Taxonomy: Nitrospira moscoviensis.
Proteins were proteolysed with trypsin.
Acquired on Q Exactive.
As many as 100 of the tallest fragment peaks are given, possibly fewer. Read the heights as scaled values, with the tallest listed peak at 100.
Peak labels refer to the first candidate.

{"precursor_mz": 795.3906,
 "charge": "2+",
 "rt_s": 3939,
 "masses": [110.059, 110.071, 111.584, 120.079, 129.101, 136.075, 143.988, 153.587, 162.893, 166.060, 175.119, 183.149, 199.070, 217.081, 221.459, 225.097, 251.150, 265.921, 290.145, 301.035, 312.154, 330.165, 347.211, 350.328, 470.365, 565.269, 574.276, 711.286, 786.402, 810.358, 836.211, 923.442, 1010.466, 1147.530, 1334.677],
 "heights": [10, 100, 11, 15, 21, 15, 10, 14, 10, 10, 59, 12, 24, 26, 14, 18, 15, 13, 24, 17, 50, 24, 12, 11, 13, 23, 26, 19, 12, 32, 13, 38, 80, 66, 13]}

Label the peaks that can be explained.
175.119  y1 +R
290.145  y2 +D
711.286  y5 +EYE
810.358  y6 +V
923.442  y7 +L
1010.466  y8 +S
1147.530  y9 +H
574.276  y9^2
217.081  b2 +ES
330.165  b3 +I
565.269  y9-18^2
199.070  b2-18
312.154  b3-18
225.097  HS internal
251.150  IH internal
110.071  imm. H
136.075  imm. Y

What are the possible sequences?
ESIIHSLVEYEDR
Match probability: 99%

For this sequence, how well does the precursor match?
The m/z calculates to 795.3939, so the error is -4.2 ppm.

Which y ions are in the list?
y1, y2, y5, y6, y7, y8 and y9.

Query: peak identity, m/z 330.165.
The annotation at m/z 330.165 is b3, which stands for the first 3 residues (ESI), charge 1+.

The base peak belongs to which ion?
The ion imm. H gives the peak at m/z 110.071; it corresponds to the immonium ion of histidine.